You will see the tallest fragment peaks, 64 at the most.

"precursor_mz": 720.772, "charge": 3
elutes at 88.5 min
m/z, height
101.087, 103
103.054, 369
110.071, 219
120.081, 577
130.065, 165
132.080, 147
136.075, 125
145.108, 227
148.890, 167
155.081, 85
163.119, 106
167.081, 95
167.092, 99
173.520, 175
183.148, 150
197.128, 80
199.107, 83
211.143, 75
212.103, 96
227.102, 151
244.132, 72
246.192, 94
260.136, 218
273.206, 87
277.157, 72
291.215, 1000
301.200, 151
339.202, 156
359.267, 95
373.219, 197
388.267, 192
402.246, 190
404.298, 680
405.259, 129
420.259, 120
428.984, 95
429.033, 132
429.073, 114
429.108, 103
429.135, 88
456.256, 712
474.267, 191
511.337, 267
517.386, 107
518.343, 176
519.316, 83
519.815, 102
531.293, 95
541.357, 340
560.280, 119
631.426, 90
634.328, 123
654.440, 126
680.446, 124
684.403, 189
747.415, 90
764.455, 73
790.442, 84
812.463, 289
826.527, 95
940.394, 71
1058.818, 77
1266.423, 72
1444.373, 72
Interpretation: (itraq4)-DITPLQVVLPNTALHLK(itraq4) (99%)
Modified residues: an iTRAQ 4-plex tag on the N-terminus and an iTRAQ 4-plex tag on K17
Formula: C94[13C]6H170N24[15N]2O26
Theoretical neutral mass: 2159.2922 Da
Matched intensity: 49%
Bonds covered: 11 of 16
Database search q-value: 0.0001
From protein: Major vault protein (MVP, Q14764)
Fragment ions:
110.071  Imm-H
145.108  intact tag
183.148  PL-28 internal
199.107  TP internal
211.143  PL internal
212.103  PN internal
260.136  b1
273.206  y1-18
291.215  y1
339.202  PLQ internal
373.219  b2
404.298  y2
456.256  b3-18
474.267  b3
519.316  y8^2+
519.815  y8^2+ iso1
541.357  y3
634.328  PNTALH internal
654.440  y4
684.403  b5
812.463  b6
826.527  y6

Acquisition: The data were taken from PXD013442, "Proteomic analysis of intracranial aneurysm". Sample species: Homo sapiens. Recorded for this sample: material: brain vessel tissue; groups in itraq mix: control and three intracranial aneurysm subgroups (pooled). Proteins were digested with trypsin. Fragment spectra were generated by HCD and measured on LTQ Orbitrap.